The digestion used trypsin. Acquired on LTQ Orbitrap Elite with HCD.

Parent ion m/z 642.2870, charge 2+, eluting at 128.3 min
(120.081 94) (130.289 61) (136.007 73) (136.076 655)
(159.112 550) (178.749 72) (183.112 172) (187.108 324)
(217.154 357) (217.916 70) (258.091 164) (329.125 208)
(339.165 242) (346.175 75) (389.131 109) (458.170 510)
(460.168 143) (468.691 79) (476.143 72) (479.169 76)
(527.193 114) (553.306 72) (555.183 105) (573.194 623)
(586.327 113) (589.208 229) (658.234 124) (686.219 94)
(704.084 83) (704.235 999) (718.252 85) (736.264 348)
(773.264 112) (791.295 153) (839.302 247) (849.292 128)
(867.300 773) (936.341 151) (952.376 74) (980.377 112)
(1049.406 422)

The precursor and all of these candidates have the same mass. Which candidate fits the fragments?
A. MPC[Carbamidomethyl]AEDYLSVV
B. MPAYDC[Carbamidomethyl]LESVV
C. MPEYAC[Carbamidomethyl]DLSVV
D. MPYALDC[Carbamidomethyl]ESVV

Option A: MPC[Carbamidomethyl]AEDYLSVV. Counting the matched b and y ions gives 7 for A, 2 for B, 3 for C and 2 for D.

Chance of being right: 98%
Fragment ions: y2+ +VV at 217.154, b3+ +MPC[Carbamidomethyl] at 389.131, b4+ +A at 460.168, b5+ +E at 589.208, b6+ +D at 704.235, b7+ +Y at 867.300, b8+ +L at 980.377, b6-H2O+ at 686.219, b7-H2O+ at 849.292, b9-H2O+ at 1049.406, a7+ at 839.302, int(SV-CO) at 159.112, int(SV) at 187.108, int(PC[Carbamidomethyl]) at 258.091, int(PC[Carbamidomethyl]A) at 329.125, int(PC[Carbamidomethyl]AE) at 458.170, int(C[Carbamidomethyl]AED) at 476.143, int(PC[Carbamidomethyl]AED) at 573.194, int(PC[Carbamidomethyl]AEDY) at 736.264, imm. Y at 136.076